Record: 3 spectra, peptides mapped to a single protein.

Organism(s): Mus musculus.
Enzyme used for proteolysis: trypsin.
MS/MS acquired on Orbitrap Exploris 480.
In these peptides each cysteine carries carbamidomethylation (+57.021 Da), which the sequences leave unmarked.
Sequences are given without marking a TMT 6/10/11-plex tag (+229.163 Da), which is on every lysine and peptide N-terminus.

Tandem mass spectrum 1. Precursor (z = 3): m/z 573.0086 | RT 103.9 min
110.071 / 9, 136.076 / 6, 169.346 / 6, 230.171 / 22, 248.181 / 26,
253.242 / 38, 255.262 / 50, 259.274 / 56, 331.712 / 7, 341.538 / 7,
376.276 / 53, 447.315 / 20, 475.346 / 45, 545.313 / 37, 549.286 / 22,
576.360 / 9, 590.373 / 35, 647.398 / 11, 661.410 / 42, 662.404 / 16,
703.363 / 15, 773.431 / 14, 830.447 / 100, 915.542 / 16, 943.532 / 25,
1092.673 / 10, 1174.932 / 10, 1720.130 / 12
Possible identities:
1. SLDLDGIIADVK | 0.99
Fragment assignments: 830.447 = b6, 376.276 = y1, 475.346 = y2, 661.410 = y4, 545.313 = b3, 590.373 = y3, 943.532 = b7, 230.171 = tag ion, 915.542 = a7, 773.431 = b5

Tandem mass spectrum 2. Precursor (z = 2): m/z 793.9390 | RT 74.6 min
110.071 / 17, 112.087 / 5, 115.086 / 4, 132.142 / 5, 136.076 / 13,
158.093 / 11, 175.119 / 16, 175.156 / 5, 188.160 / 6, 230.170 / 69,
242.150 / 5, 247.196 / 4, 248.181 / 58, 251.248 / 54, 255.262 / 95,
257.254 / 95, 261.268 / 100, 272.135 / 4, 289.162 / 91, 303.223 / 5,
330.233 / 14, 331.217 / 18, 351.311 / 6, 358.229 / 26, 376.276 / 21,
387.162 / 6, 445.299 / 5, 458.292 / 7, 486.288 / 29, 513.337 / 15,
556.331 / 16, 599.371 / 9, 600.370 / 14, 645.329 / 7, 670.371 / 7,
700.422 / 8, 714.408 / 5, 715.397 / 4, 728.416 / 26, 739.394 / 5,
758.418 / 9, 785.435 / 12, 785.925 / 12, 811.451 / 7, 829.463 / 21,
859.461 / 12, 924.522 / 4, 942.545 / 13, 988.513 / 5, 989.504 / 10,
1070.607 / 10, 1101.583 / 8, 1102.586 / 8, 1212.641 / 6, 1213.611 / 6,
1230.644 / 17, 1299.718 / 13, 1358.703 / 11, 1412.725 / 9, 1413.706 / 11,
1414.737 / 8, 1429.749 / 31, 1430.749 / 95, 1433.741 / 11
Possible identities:
1. QQLETLQLDGGR | 0.99
Fragment assignments: 289.162 = y3, 230.170 = tag ion, 486.288 = b2, 358.229 = b1, 728.416 = b4, 829.463 = b5, 175.119 = y1, 330.233 = a1, 942.545 = b6, 859.461 = y8, 158.093 = y1-NH3, 1070.607 = b7, 599.371 = b3, 758.418 = y7, 1102.586 = y10 isotope, 1101.583 = y10, 700.422 = a4, 811.451 = b5-H2O, 645.329 = y6, 458.292 = a2, 387.162 = y4-NH3, 988.513 = y9, 112.087 = imm(R-NH3), 272.135 = y3-NH3

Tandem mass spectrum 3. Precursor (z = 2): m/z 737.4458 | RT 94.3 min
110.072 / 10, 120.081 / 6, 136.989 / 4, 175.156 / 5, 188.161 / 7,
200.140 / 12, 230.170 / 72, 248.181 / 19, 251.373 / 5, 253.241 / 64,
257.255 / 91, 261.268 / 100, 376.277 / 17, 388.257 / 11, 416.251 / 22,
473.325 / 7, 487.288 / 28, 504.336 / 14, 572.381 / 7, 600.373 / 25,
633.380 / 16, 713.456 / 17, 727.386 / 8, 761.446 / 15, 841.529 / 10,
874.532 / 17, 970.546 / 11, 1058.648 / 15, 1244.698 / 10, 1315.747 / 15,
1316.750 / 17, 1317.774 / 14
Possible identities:
1. WALLQEQK | 0.99
Fragment assignments: 230.170 = tag ion, 487.288 = b2, 600.373 = b3, 416.251 = b1, 874.532 = y5, 713.456 = b4, 376.277 = y1, 633.380 = y3, 761.446 = y4, 1058.648 = y7, 504.336 = y2, 970.546 = b6, 388.257 = a1, 841.529 = b5, 572.381 = a3

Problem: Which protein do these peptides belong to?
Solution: Keratin, type II cytoskeletal 7 (Krt7, Q9DCV7).

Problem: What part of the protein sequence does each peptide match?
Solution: WALLQEQK (117-124), QQLETLQLDGGR (144-155), SLDLDGIIADVK (248-259).

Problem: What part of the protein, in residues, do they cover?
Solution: Coverage = 32/457 residues = 7%.